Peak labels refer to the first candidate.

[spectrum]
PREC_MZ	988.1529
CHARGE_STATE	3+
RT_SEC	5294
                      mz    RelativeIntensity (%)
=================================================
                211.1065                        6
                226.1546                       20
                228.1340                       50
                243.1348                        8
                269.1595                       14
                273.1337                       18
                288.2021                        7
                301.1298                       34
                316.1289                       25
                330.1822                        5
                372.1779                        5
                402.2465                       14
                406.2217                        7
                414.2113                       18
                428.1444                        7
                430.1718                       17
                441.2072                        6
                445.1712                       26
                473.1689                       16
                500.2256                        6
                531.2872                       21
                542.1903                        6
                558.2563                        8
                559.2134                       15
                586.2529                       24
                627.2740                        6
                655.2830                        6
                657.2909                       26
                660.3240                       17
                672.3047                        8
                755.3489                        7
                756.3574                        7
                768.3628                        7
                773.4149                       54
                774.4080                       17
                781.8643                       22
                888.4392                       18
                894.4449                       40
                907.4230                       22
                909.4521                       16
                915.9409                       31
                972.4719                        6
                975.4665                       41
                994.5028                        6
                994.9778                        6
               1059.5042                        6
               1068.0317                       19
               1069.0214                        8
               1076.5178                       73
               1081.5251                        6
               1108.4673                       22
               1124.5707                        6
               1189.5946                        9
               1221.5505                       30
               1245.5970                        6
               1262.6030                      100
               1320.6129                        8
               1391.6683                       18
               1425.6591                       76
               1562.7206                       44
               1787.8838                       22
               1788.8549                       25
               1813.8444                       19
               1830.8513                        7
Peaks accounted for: no assignments
Possible identities: unassigned
Measured neutral mass: 2961.437 Da

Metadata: The material is from Dreissena polymorpha. Proteins were digested with trypsin. Data acquired on Q Exactive HF.